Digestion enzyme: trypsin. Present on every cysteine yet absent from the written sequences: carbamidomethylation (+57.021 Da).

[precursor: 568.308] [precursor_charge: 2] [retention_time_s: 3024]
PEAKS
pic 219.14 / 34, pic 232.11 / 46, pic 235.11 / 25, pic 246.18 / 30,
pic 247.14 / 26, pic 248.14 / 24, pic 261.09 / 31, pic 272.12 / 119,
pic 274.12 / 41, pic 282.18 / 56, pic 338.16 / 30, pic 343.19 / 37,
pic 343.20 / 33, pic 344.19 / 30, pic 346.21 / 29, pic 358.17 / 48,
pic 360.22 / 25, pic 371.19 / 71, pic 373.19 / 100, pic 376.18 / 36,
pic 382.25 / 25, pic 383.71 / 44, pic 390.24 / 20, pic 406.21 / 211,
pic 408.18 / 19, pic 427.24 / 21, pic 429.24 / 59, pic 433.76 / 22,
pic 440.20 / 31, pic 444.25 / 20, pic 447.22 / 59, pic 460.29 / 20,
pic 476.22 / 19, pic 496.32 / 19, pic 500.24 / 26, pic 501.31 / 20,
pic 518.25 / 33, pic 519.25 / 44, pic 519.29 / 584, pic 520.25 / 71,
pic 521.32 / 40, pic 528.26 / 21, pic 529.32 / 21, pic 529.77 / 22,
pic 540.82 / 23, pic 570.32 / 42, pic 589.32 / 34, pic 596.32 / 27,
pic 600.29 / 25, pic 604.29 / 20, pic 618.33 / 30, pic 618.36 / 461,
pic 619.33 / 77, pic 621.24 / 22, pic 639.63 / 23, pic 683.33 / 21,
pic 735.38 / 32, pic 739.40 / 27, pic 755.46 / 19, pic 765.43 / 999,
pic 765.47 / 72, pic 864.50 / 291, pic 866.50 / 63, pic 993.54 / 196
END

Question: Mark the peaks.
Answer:
246.18 y2+
406.21 y3+
519.29 y4+
618.36 y5+
765.43 y6+
864.50 y7+
993.54 y8+
272.12 b3+
371.19 b4+
500.24 b5-H2O+
343.20 a4+
247.14 VF internal
274.12 LC internal
346.21 VFV internal
360.22 FVL internal
373.19 VLC internal
520.25 FVLC internal

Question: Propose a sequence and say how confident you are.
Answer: AAEVFVLCVK
ID confidence: 0.99

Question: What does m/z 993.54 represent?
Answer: The peak at m/z 993.54 is assigned to y8+, which represents the last 8 residues (EVFVLCVK), charge 1+.

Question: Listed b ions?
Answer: b3 and b4.

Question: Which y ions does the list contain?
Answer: y2, y3, y4, y5, y6, y7 and y8.

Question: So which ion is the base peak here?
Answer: Assignment for m/z 765.43: y6+, i.e. the last 6 residues (FVLCVK), charge 1+.